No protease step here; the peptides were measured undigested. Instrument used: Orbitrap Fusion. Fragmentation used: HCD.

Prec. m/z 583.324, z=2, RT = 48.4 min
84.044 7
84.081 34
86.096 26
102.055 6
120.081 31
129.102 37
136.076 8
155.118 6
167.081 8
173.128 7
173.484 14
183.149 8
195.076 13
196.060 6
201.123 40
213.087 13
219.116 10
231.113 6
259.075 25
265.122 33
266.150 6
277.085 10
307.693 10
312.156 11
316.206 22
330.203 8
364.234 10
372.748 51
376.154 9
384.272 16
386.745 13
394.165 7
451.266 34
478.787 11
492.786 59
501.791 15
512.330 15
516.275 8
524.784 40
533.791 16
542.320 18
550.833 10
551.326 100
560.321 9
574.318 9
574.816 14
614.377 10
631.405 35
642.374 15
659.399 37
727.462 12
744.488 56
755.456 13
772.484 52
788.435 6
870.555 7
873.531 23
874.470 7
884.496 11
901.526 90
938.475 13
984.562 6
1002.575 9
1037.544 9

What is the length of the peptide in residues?
It contains 9 residues.

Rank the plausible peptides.
1. KVRQFIEM[Oxidation]V (confidence 99%)

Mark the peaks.
551.33 = parent-CH4SO^2+ | 901.53 = b7 | 744.49 = a6 | 772.48 = b6 | 201.12 = y2-CH4SO | 524.78 = b8^2+ | 659.40 = b5 | 631.41 = a5 | 451.27 = b7^2+ | 84.08 = imm K-NH3 | 265.12 = y2 | 120.08 = imm F | 86.10 = imm L/I | 873.53 = a7 | 384.27 = b3 | 512.33 = b4 | 642.37 = b5-NH3 | 574.82 = parent-NH3^2+ | 386.75 = b6^2+ | 938.48 = y7 | 755.46 = b6-NH3 | 884.50 = b7-NH3 | 574.32 = parent-H2O^2+ | 376.15 = y3-H2O | 1037.54 = y8 | 330.20 = b5^2+ | 516.28 = b8-NH3^2+ | 394.17 = y3 | 84.04 = imm E-H2O | 102.06 = imm E | 984.56 = b8-CH4SO

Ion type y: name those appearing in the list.
y2, y3, y7 and y8.

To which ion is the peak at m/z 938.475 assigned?
The ion observed at m/z 938.475 is y7. It represents the last 7 residues (RQFIEMV), charge 1+.

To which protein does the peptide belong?
Ran-binding protein 9 (RANBP9, Q96S59), residues 445 to 453.

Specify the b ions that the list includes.
b3, b4, b5, b6, b7 and b8.